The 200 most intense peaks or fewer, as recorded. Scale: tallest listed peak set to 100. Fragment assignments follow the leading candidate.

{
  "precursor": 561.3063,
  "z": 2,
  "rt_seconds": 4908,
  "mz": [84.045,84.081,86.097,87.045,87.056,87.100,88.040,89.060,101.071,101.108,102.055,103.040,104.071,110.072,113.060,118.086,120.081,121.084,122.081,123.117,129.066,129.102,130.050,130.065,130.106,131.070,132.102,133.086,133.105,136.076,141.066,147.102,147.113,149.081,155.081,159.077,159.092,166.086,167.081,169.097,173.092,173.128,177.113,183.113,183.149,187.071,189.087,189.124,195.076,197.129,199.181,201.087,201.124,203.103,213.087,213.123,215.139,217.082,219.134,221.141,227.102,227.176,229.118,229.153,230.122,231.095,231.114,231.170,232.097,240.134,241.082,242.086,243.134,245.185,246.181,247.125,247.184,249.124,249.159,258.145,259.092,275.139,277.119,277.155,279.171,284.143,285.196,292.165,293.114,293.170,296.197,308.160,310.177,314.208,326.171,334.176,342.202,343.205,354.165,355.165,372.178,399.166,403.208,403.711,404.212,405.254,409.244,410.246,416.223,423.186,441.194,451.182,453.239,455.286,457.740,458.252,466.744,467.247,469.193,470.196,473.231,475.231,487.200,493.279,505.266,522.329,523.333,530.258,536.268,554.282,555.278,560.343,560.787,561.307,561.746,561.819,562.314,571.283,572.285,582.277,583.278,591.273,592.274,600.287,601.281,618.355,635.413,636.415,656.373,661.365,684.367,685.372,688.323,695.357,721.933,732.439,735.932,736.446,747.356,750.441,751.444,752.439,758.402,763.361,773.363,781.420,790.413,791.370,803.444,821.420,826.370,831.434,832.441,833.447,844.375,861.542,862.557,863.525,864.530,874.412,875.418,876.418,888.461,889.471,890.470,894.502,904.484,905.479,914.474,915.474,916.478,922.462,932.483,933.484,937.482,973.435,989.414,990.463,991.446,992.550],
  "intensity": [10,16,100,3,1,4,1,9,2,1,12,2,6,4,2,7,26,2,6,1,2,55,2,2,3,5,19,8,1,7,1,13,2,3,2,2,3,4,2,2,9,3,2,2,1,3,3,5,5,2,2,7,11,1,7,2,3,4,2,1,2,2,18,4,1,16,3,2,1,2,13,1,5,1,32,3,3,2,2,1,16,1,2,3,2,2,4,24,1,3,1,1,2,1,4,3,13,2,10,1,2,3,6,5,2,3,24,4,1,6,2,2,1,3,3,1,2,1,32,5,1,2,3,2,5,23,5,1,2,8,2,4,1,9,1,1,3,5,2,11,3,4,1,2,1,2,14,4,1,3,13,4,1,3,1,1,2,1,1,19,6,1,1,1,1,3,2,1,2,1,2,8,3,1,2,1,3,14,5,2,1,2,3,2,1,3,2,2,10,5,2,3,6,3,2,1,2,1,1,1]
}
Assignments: imm. E-H2O (84.045); imm. K-NH3 (84.081); imm. L/I (86.097); imm. L/I isotope (87.100); imm. D (88.040); imm. K (101.108); a1 (102.055); y1 (118.086); imm. Y (136.076); internal II-CO (199.181); internal LD-CO (201.124); internal EL-CO (215.139); internal II (227.176); internal LD (229.118); y2-NH3 (229.153); internal LD isotope (230.122); a2 (231.095); a2 isotope (232.097); b2-H2O (241.082); b2-H2O isotope (242.086); internal EL (243.134); y2 (246.181); y2 isotope (247.184); internal IY-CO (249.159); b2 (259.092); internal IY (277.155); internal YK (292.165); internal YK isotope (293.170); internal LDI (342.202); internal LDI isotope (343.205); b3-H2O (354.165); b3-H2O isotope (355.165); b3 (372.178); y3 (409.244); y3 isotope (410.246); internal LDII (455.286); b4-H2O (469.193); b4-H2O isotope (470.196); b4 (487.200); internal DIIY (505.266); y4 (522.329); y4 isotope (523.333); parent²⁺ (561.307); b5-H2O (582.277); b5-H2O isotope (583.278); b5 (600.287); y5 (635.413); y5 isotope (636.415); b6-H2O (695.357); y6 (750.441); y6 isotope (751.444); y7 (863.525); y7 isotope (864.530)
Best hit: EELDIIYKV - 0.99
Modifications: none; Molecular formula: C52H84N10O17; Precursor mass error: -3.2 ppm; Cleavages seen: 7 of 8; Source protein: Developmentally-regulated GTP-binding protein 1 (DRG1, Q9Y295); Protein positions: 256-264

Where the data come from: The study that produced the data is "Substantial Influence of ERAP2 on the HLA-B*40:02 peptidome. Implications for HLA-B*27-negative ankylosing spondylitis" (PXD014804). Organism(s): Homo sapiens. Enzyme: none (no digestion step). The mass spectrometer used was Q Exactive, with HCD as the fragmentation method.